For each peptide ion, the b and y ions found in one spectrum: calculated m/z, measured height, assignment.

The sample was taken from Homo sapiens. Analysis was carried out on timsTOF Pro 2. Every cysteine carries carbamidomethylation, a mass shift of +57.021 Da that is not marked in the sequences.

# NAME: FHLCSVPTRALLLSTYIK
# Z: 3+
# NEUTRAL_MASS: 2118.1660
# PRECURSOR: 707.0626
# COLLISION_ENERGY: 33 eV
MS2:
Mz: 285.135 rel_int: 74 id: b2
Mz: 398.219 rel_int: 68 id: b3
Mz: 524.308 rel_int: 37 id: y4
Mz: 611.340 rel_int: 75 id: y5
Mz: 645.281 rel_int: 26 id: b5
Mz: 688.419 rel_int: 67 id: y12++
Mz: 698.382 rel_int: 100 id: b12++
Mz: 737.953 rel_int: 100 id: y13++
Mz: 744.350 rel_int: 61 id: b6
Mz: 754.924 rel_int: 83 id: b13++
Mz: 781.469 rel_int: 41 id: y14++
Mz: 837.508 rel_int: 44 id: y7
Mz: 861.485 rel_int: 85 id: y15++
Mz: 918.027 rel_int: 85 id: y16++

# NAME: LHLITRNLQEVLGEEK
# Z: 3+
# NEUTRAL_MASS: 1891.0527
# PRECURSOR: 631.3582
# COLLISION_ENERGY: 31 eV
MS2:
Mz: 251.150 rel_int: 52 id: b2
Mz: 276.155 rel_int: 32 id: y2
Mz: 364.234 rel_int: 26 id: b3
Mz: 367.737 rel_int: 30 id: b6++
Mz: 405.198 rel_int: 24 id: y3
Mz: 424.759 rel_int: 14 id: b7++
Mz: 462.219 rel_int: 46 id: y4
Mz: 477.318 rel_int: 24 id: b4
Mz: 522.782 rel_int: 5 id: y9++
Mz: 545.330 rel_int: 54 id: b9++
Mz: 575.304 rel_int: 25 id: y5
Mz: 609.851 rel_int: 30 id: b10++
Mz: 657.854 rel_int: 19 id: y11++
Mz: 659.385 rel_int: 27 id: b11++
Mz: 674.372 rel_int: 25 id: y6
Mz: 708.378 rel_int: 31 id: y12++
Mz: 715.928 rel_int: 35 id: b12++
Mz: 744.438 rel_int: 20 id: b13++
Mz: 764.920 rel_int: 61 id: y13++
Mz: 803.415 rel_int: 30 id: y7
Mz: 808.960 rel_int: 32 id: b14++
Mz: 821.462 rel_int: 100 id: y14++
Mz: 873.481 rel_int: 21 id: b15++
Mz: 889.992 rel_int: 30 id: y15++
Mz: 931.473 rel_int: 16 id: y8
Mz: 961.594 rel_int: 16 id: b8
Mz: 1044.557 rel_int: 15 id: y9
Mz: 1089.653 rel_int: 5 id: b9
Mz: 1218.695 rel_int: 8 id: b10
Mz: 1317.764 rel_int: 16 id: b11
Mz: 1487.869 rel_int: 10 id: b13

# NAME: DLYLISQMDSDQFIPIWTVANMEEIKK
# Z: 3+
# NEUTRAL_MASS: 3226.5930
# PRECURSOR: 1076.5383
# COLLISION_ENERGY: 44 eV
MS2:
Mz: 389.212 rel_int: 40 id: y6++
Mz: 392.182 rel_int: 52 id: b3
Mz: 505.266 rel_int: 90 id: b4
Mz: 517.334 rel_int: 37 id: y4
Mz: 531.287 rel_int: 54 id: y9++
Mz: 618.350 rel_int: 67 id: b5
Mz: 646.377 rel_int: 26 id: y5
Mz: 674.850 rel_int: 37 id: y11++
Mz: 705.382 rel_int: 5 id: b6
Mz: 777.417 rel_int: 29 id: y6
Mz: 779.919 rel_int: 100 id: y13++
Mz: 833.440 rel_int: 24 id: b7
Mz: 836.461 rel_int: 35 id: y14++
Mz: 891.460 rel_int: 27 id: y7
Mz: 962.498 rel_int: 26 id: y8
Mz: 964.481 rel_int: 33 id: b8
Mz: 1031.537 rel_int: 29 id: y17++
Mz: 1075.054 rel_int: 25 id: y18++
Mz: 1079.508 rel_int: 30 id: b9
Mz: 1132.567 rel_int: 38 id: y19++
Mz: 1162.614 rel_int: 34 id: y10
Mz: 1198.087 rel_int: 63 id: y20++
Mz: 1262.117 rel_int: 20 id: y21++
Mz: 1281.567 rel_int: 4 id: b11
Mz: 1305.633 rel_int: 32 id: y22++
Mz: 1348.693 rel_int: 36 id: y11
Mz: 1362.175 rel_int: 22 id: y23++
Mz: 1409.625 rel_int: 20 id: b12
Mz: 1418.717 rel_int: 20 id: y24++
Mz: 1558.830 rel_int: 21 id: y13
Mz: 1669.778 rel_int: 33 id: b14

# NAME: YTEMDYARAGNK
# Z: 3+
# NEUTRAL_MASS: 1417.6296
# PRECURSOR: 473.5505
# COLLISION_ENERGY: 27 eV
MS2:
Mz: 318.177 rel_int: 39 id: y3
Mz: 389.214 rel_int: 13 id: y4
Mz: 390.212 rel_int: 22 id: y7++
Mz: 394.161 rel_int: 44 id: b3
Mz: 447.725 rel_int: 65 id: y8++
Mz: 513.245 rel_int: 49 id: y9++
Mz: 577.767 rel_int: 97 id: y10++
Mz: 616.353 rel_int: 66 id: y6
Mz: 628.290 rel_int: 88 id: y11++
Mz: 779.416 rel_int: 60 id: y7
Mz: 894.443 rel_int: 100 id: y8
Mz: 1025.483 rel_int: 46 id: y9
Mz: 1154.526 rel_int: 18 id: y10

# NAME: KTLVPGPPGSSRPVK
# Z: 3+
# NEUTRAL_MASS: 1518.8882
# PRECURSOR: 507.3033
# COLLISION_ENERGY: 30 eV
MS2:
Mz: 298.692 rel_int: 32 id: b6++
Mz: 343.234 rel_int: 21 id: y3
Mz: 414.240 rel_int: 46 id: y8++
Mz: 442.302 rel_int: 26 id: b4
Mz: 462.767 rel_int: 61 id: y9++
Mz: 491.277 rel_int: 22 id: y10++
Mz: 499.335 rel_int: 20 id: y4
Mz: 539.804 rel_int: 25 id: y11++
Mz: 589.338 rel_int: 18 id: y12++
Mz: 596.377 rel_int: 90 id: b6
Mz: 645.880 rel_int: 23 id: y13++
Mz: 673.399 rel_int: 18 id: y6
Mz: 693.429 rel_int: 20 id: b7
Mz: 730.421 rel_int: 62 id: y7
Mz: 827.473 rel_int: 100 id: y8
Mz: 847.504 rel_int: 18 id: b9
Mz: 924.526 rel_int: 19 id: y9
Mz: 981.548 rel_int: 12 id: y10
Mz: 1078.600 rel_int: 7 id: y11

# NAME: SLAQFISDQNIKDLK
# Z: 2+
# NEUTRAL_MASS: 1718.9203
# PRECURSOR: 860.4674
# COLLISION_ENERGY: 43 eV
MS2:
Mz: 260.197 rel_int: 70 id: y2
Mz: 272.160 rel_int: 96 id: b3
Mz: 375.224 rel_int: 100 id: y3
Mz: 400.219 rel_int: 37 id: b4
Mz: 503.319 rel_int: 43 id: y4
Mz: 547.287 rel_int: 51 id: b5
Mz: 660.372 rel_int: 44 id: b6
Mz: 747.404 rel_int: 84 id: b7
Mz: 858.504 rel_int: 71 id: y7
Mz: 862.430 rel_int: 66 id: b8
Mz: 973.531 rel_int: 38 id: y8
Mz: 1060.563 rel_int: 91 id: y9
Mz: 1173.647 rel_int: 33 id: y10
Mz: 1320.716 rel_int: 20 id: y11
Mz: 1448.774 rel_int: 32 id: y12
Mz: 1573.822 rel_int: 37 id: b14

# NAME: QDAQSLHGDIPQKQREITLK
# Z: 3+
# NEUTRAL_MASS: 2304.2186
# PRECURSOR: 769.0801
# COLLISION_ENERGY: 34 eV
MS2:
Mz: 260.197 rel_int: 65 id: y2
Mz: 443.188 rel_int: 61 id: b4
Mz: 474.329 rel_int: 68 id: y4
Mz: 620.872 rel_int: 66 id: y10++
Mz: 763.438 rel_int: 59 id: y13++
Mz: 780.363 rel_int: 55 id: b7
Mz: 831.968 rel_int: 54 id: y14++
Mz: 851.935 rel_int: 51 id: b15++
Mz: 887.531 rel_int: 29 id: y7
Mz: 952.412 rel_int: 23 id: b9
Mz: 1031.574 rel_int: 56 id: y18++
Mz: 1065.496 rel_int: 30 id: b10
Mz: 1080.064 rel_int: 93 id: b19++
Mz: 1089.087 rel_int: 100 id: y19++
Mz: 1290.607 rel_int: 59 id: b12

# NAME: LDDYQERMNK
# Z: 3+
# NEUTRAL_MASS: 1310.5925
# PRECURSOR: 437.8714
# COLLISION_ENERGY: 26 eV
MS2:
Mz: 344.145 rel_int: 27 id: b3
Mz: 403.203 rel_int: 43 id: y6++
Mz: 484.735 rel_int: 78 id: y7++
Mz: 542.248 rel_int: 100 id: y8++
Mz: 548.297 rel_int: 27 id: y4
Mz: 599.761 rel_int: 83 id: y9++
Mz: 677.340 rel_int: 82 id: y5
Mz: 805.398 rel_int: 42 id: y6
Mz: 968.462 rel_int: 29 id: y7